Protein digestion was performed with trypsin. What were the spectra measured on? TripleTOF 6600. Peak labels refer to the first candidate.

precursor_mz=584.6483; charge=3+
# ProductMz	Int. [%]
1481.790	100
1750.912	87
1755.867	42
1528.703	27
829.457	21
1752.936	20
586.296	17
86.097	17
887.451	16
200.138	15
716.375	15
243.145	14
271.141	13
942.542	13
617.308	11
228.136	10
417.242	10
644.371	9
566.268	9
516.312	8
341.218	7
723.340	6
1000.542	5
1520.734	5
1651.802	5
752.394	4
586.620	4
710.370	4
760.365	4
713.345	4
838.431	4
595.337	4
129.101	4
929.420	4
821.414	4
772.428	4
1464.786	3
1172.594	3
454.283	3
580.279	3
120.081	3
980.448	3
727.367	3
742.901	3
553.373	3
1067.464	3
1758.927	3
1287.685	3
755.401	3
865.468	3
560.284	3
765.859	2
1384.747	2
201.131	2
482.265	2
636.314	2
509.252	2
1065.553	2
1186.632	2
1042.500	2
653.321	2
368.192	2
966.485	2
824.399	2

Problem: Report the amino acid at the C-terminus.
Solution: Arginine (R)

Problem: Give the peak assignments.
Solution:
417.242  y3 +LER
516.312  y4 +V
644.371  y5 +Q
772.428  y6 +Q
887.451  y7 +D
1000.542  y8 +L
1186.632  y10 +SV
1287.685  y11 +T
1384.747  y12 +P
1481.790  y13 +P
271.141  b4
368.192  b5 +P
653.321  b8 +PTS
752.394  b9 +V
865.468  b10 +L
755.401  y6-NH3
1464.786  y13-NH3
243.145  a4
341.218  int. QVL
86.097  imm(L/I)

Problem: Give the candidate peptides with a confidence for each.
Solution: GGGVPPTSVLDQQVLER [almost certain, 99%]

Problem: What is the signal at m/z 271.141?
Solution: At m/z 271.141: b4, corresponding to the first 4 residues (GGGV), charge 1+.

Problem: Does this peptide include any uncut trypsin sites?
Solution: No site was missed.